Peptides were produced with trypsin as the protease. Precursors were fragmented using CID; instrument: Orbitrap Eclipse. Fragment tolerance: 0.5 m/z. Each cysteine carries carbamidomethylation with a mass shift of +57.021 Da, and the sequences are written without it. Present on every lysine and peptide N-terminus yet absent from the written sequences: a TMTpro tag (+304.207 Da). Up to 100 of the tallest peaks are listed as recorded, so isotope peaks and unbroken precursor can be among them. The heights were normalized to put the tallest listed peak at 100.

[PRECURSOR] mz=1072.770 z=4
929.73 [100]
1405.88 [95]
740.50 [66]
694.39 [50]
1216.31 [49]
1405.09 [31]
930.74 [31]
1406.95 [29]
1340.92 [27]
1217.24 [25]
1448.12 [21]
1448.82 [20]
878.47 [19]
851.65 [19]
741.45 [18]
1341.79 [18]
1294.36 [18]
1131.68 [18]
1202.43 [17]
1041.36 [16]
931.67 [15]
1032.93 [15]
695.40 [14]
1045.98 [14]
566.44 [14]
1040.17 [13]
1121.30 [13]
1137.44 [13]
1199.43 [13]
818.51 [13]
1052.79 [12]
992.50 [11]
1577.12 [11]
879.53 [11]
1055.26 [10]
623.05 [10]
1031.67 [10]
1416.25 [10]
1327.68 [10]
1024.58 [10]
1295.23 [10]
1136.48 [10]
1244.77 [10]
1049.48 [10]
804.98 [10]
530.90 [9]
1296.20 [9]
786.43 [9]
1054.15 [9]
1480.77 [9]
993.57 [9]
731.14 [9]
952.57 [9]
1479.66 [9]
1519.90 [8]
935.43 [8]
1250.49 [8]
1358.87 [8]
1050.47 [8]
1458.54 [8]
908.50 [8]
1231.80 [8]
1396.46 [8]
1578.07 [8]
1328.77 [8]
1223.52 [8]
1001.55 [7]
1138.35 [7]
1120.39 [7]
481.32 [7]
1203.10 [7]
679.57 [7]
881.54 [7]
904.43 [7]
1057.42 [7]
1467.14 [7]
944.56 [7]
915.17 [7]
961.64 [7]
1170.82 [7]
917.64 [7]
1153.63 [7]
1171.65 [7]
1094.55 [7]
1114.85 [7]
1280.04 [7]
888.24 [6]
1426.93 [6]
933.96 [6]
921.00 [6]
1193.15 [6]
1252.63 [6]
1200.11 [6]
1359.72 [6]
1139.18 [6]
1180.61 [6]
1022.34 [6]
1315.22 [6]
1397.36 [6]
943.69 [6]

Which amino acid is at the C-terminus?
R (arginine).

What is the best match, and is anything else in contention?
NDINEAVALLTNERPGLDYGGYEPMDSGGGPSPGPGGGPR
P(correct): 99%

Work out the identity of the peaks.
694.39 (y8), 878.47 (y10), 935.43 (y11), 992.50 (y12), 1049.48 (y13), 1136.48 (y14), 1479.66 (y17), 740.50 (y17++), 804.98 (y18++), 915.17 (y20++), 1216.31 (y26++), 1294.36 (y27++), 1358.87 (y28++), 961.64 (b6), 1131.68 (b8), 1244.77 (b9), 929.73 (b14++), 1202.43 (b19++), 1340.92 (b22++), 1405.09 (b23++), 1577.12 (b26++), 695.40 (y8 M+1), 879.53 (y10 M+1), 993.57 (y12 M+1), 1050.47 (y13 M+1), 1480.77 (y17 M+1)

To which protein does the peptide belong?
Ubiquitin carboxyl-terminal hydrolase 24 (USP24, Q9UPU5), residues 32 to 71.